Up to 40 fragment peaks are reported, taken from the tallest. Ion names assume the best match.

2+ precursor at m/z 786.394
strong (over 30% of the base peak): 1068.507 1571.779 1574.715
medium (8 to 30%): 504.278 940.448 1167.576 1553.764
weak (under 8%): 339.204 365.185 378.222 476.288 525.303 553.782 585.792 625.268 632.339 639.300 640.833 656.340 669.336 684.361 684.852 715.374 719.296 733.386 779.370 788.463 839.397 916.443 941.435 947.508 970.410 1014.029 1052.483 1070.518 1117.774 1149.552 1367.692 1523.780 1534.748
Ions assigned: [(365.19, "y3 +SMK"), (625.27, "y5 +EM"), (839.40, "y6 +K(hib)"), (940.45, "y7 +T"), (1068.51, "y8 +Q"), (1167.58, "y9 +V"), (640.83, "y10^2+ +L"), (1367.69, "y11 +S"), (504.28, "b5"), (632.34, "b6 +Q"), (733.39, "b7 +T"), (715.37, "b7-H2O"), (476.29, "a5"), (1571.78, "prec")]
Proposed sequence: GFSLVQTK(hib)EMSMK
P(correct): 90%
Alternatives: none close
Mods: hydroxyisobutyrylation on K8; Monoisotopic mass: 1570.7735 Da; Bonds covered: 8 of 12; Measured neutral mass: 1570.773 Da

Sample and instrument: The sample derives from Mus musculus. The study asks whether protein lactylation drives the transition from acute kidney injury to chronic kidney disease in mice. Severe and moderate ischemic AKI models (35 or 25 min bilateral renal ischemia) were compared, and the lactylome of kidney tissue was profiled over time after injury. Recorded for this sample: material: kidney. Protease for the digest: trypsin. The measurements were made on timsTOF Pro. Fragments with a clear isotope pattern were recalculated as singly charged ions.